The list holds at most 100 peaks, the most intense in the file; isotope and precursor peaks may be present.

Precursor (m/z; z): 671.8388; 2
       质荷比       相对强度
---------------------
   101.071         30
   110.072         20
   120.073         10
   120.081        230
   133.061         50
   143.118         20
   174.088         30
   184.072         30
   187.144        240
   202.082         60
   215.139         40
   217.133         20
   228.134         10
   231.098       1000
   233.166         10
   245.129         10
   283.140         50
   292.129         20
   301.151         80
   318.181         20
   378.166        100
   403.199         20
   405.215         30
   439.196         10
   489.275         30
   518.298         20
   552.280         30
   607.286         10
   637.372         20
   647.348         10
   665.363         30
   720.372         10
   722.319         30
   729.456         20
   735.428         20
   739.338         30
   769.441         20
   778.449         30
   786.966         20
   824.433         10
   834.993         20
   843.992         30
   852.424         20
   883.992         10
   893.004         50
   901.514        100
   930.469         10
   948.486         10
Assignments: 231.098 y2 +PD, 378.166 y3 +F, 202.082 b2 +NS, 301.151 b3 +V, 739.338 b7, 852.424 b8 +L, 184.072 b2-H2O, 283.140 b3-H2O, 722.319 b7-NH3, 948.486 b9-NH3, 174.088 a2, 824.433 a8, 217.133 int(FP-CO), 245.129 int(FP), 292.129 int(FSG), 318.181 int(GFL), 405.215 int(SGFL), 439.196 int(FSGF), 120.081 F immonium
Potential peptides:
#1 NSVFSGFLLFPD (prob. 99%)
Chemical formula: C65H91N13O18 | Theoretical neutral mass: 1341.6605 Da | Backbone bonds with an ion: 6 of 11 | Precursor neutral mass: 1341.663 Da | Termini: one end was not made by the enzyme

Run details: Organism of origin: Mus musculus. Sample conditions: material: brain. Digest: trypsin. The experiment used Q Exactive as its mass spectrometer.